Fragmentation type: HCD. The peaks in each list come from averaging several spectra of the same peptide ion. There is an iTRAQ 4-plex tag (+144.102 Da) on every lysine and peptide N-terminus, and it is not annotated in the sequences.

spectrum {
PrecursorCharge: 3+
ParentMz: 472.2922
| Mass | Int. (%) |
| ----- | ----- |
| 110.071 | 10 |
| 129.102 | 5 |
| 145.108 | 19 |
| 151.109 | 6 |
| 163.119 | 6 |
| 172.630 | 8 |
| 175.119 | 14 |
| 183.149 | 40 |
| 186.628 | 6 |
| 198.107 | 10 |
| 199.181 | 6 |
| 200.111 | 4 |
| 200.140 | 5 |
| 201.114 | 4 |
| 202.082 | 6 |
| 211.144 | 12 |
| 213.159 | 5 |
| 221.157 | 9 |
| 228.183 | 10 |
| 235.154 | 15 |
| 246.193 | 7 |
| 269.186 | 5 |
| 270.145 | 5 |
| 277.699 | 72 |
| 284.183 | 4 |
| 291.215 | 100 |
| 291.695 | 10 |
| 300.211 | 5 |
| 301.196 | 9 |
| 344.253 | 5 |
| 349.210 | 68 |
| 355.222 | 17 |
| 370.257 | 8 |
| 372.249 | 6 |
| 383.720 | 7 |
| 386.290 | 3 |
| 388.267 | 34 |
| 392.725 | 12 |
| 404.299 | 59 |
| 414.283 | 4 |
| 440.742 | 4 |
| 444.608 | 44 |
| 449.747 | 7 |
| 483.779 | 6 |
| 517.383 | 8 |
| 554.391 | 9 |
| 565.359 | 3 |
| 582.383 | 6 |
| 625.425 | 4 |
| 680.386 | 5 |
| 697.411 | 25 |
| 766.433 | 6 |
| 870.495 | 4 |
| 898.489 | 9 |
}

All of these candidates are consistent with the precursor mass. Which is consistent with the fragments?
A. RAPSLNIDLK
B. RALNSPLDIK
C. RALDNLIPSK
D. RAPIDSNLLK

D, that is, RAPIDSNLLK. A count of matched b and y ions gives 6 for A, 5 for B, 4 for C and 14 for D.

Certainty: 0.99
Labelled peaks:
291.215	y1
404.299	y2
517.383	y3
151.109	b1^2+
372.249	b2
186.628	b2^2+
235.154	b3^2+
582.383	b4
291.695	b4^2+
697.411	b5
349.210	b5^2+
392.725	b6^2+
898.489	b7
449.747	b7^2+
386.290	y2-H2O
355.222	b2-NH3
565.359	b4-NH3
680.386	b5-NH3
766.433	b6-H2O
383.720	b6-H2O^2+
440.742	b7-H2O^2+
344.253	a2
554.391	a4
870.495	a7
183.149	PI-CO internal
202.082	SN internal
211.144	PI internal
145.108	tag ion